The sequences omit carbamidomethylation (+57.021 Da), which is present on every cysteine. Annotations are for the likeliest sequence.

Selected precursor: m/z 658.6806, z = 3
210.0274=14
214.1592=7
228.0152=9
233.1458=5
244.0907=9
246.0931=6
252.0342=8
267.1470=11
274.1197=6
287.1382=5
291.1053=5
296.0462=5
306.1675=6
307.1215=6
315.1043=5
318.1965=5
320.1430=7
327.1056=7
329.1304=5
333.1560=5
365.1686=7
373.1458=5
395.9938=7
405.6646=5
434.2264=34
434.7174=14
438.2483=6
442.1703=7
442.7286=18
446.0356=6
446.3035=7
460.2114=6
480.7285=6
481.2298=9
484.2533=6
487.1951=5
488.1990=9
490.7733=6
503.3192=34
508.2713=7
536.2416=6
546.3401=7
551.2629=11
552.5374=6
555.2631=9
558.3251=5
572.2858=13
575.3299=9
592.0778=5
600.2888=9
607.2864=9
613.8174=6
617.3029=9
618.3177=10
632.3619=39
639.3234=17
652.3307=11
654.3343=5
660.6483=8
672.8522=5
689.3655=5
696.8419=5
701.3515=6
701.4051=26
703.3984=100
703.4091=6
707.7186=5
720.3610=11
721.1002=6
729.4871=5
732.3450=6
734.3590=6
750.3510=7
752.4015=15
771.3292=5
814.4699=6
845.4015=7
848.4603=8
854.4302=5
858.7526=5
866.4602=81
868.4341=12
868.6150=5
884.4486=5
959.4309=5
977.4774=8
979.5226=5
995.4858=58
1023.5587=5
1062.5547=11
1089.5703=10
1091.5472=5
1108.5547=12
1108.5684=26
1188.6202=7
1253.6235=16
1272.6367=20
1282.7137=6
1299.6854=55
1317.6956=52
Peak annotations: DQ internal at 244.0907, a2 at 267.1470, y4 at 446.3035, y5 at 503.3192, y6 at 632.3619, y7 at 703.3984, b6 at 752.4015, y8-18 at 848.4603, y8 at 866.4602, b8-18 at 977.4774, b8 at 995.4858, b9-17 at 1091.5472, b9 at 1108.5684, b10-18 at 1253.6235, y12-18 at 1317.6956
What it could be:
- FFKDTLDQLYAEGSLVK [almost certain]
Calculated mass: 1973.0146 Da; Precursor error: +2.7 ppm; Intensity explained: 39%; Precursor neutral mass: 1973.020 Da; Order taken from the database: F1-L6, D7-Q8, S14-K17

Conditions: The sample analysed here came from Saccharomyces cerevisiae. Enzyme used for proteolysis: trypsin. Mass spectrometer: impact II. Note that fragments of known charge are reported as if singly charged.